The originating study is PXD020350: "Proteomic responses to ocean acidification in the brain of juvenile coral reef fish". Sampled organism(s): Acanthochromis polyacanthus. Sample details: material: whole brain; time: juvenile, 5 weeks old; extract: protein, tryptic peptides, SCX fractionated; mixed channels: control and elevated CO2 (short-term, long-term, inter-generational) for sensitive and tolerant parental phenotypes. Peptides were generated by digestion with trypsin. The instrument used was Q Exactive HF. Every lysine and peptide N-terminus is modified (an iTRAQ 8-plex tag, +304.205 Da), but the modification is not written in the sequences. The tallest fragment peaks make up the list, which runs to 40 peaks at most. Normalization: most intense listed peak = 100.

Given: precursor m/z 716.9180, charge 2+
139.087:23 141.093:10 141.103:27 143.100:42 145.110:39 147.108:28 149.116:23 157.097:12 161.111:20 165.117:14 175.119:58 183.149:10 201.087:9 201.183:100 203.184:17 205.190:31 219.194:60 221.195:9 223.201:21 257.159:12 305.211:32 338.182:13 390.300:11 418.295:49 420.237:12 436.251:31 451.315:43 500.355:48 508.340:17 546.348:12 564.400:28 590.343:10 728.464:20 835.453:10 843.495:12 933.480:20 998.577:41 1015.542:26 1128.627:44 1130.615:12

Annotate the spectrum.
y1 +R	175.119
y4 +LIV	500.355
y6 +ID	728.464
y7 +D	843.495
y9 +GD	1015.542
b1 +L	418.295
b3 +GD	590.343
b6 +DID	933.480
y2-NH3	257.159
a1	390.300
tag ion	305.211

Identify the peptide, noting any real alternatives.
LGDDIDLIVR [99%]

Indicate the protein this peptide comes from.
Eukaryotic translation initiation factor 3 subunit D (EIF3D, A0A3Q1ED61), residues 368 to 377.